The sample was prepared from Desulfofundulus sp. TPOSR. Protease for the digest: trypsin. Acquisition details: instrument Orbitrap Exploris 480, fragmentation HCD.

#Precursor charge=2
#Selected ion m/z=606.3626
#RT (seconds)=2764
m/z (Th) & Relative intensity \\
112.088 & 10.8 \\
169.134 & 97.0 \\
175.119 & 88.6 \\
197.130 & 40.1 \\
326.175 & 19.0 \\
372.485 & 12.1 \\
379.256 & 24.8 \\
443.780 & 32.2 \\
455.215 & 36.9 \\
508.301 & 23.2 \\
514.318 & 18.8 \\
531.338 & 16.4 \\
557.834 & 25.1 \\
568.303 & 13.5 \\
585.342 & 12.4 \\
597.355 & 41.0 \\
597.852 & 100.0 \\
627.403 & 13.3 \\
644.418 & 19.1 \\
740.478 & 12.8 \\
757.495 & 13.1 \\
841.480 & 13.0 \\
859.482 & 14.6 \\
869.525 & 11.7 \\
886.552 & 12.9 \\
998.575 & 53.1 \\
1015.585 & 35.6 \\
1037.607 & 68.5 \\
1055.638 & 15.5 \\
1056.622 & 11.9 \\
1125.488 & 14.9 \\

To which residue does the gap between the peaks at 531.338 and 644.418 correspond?
Observed difference: 113.080. Matching residue: leucine or isoleucine (L/I). Residue mass: 113.084.

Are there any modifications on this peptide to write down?
Nope.

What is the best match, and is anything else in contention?
PVEELLSLRR
Conf.: confident

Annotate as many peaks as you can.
{"imm. R-NH3": 112.09, "a2": 169.13, "y1": 175.12, "b2": 197.13, "b3": 326.18, "y6++": 379.26, "y7++": 443.78, "b4": 455.22, "y8++": 508.30, "y4-NH3": 514.32, "y4": 531.34, "y9++": 557.83, "b5": 568.30, "prec-H2O++": 597.36, "prec-NH3++": 597.85, "y5-NH3": 627.40, "y5": 644.42, "y6-NH3": 740.48, "y7-NH3": 869.53, "y7": 886.55, "y8-NH3": 998.58, "y8": 1015.59, "b9": 1037.61}

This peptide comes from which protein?
Transketolase (SAMN02745219_00565, A0A1M6C1U9, Desulfofundulus thermosubterraneus), residues 87 to 96.